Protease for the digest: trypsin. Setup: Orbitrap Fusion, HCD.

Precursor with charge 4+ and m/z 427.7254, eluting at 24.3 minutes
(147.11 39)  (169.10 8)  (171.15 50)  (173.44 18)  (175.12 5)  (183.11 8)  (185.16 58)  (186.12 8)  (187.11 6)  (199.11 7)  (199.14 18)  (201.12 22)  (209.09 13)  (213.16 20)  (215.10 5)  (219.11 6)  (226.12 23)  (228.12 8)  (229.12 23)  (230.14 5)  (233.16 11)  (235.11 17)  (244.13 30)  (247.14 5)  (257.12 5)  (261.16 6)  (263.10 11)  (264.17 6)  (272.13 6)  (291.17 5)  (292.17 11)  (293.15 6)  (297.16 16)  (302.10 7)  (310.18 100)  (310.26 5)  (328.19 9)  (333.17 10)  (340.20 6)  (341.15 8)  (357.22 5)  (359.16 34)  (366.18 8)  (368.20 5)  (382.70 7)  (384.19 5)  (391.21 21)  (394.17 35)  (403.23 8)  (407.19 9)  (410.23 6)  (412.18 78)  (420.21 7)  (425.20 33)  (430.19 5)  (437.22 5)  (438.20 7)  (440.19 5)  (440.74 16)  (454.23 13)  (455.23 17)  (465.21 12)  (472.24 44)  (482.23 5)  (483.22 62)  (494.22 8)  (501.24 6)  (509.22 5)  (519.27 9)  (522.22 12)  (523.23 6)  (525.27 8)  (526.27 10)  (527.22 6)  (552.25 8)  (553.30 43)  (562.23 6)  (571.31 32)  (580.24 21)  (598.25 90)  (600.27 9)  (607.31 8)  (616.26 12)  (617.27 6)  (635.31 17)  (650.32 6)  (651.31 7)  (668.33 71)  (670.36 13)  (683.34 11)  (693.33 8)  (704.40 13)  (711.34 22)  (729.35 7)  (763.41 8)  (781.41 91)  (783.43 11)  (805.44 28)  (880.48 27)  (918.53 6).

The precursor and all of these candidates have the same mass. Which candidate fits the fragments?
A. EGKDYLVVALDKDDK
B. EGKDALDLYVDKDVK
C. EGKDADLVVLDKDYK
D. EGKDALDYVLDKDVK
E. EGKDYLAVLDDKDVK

Candidate C.

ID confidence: 0.99
Explained peaks: 147.11 is y1, 310.18 is y2, 425.20 is y3, 553.30 is y4, 668.33 is y5, 781.41 is y6, 391.21 is y6^2, 880.48 is y7, 440.74 is y7^2, 403.23 is y10^3, 616.26 is b6, 729.35 is b7, 292.17 is y2-H2O, 293.15 is y2-NH3, 407.19 is y3-H2O, 650.32 is y5-H2O, 651.31 is y5-NH3, 763.41 is y6-H2O, 382.70 is y6-NH3^2, 297.16 is b3-H2O, 412.18 is b4-H2O, 483.22 is b5-H2O, 598.25 is b6-H2O, 711.34 is b7-H2O, 171.15 is int VV-CO, 185.16 is int LV-CO, 186.12 is int GK, 199.14 is int VV, 213.16 is int LV, 244.13 is int KD, 302.10 is int DAD, 328.19 is int DLV, 357.22 is int LDK, 359.16 is int DKD, 472.24 is int LDKD, 522.22 is int DKDY